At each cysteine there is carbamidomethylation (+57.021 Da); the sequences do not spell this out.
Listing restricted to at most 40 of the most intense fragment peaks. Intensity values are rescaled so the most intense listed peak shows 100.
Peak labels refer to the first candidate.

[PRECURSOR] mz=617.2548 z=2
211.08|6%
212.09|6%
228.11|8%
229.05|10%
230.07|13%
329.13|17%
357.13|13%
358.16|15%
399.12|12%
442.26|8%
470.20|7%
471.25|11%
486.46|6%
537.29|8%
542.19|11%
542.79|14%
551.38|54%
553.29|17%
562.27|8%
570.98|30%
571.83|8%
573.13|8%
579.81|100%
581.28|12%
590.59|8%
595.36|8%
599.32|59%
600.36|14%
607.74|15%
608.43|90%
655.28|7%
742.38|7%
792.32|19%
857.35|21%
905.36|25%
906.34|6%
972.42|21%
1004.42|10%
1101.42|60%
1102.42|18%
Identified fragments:
ion	m/z
y6	655.28
y7 +H	792.32
y8 +I	905.36
y9 +V	1004.42
b2 +DN	230.07
b3 +V	329.13
b4 +I	442.26
b6 +HY	742.38
b7 +D	857.35
b8 +D	972.42
b9 +E	1101.42
b9++	551.38
b10++ +G	579.81
b2-H2O	212.09
b5-NH3	562.27
parent-H2O++	608.43
y8 isotope	906.34
b9 isotope	1102.42
Ranked matches:
* DNVIHYDDEGG - 0.99
Mods: none; Calculated mass: 1232.4946 Da; Measured neutral mass: 1232.495 Da; Specificity: one end was not made by the enzyme; Order not shown by the fragments: D1-N2

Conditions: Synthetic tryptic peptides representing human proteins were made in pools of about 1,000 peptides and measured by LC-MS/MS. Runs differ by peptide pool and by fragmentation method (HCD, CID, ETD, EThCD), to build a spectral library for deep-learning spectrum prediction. Experimental condition: run type: standard; material: synthetic tryptic peptide pool. Fragmentation: CID; instrument: Orbitrap Fusion ETD. Low-resolution MS/MS; allow 0.5 m/z on fragment masses. These are synthetic peptides, not a digest.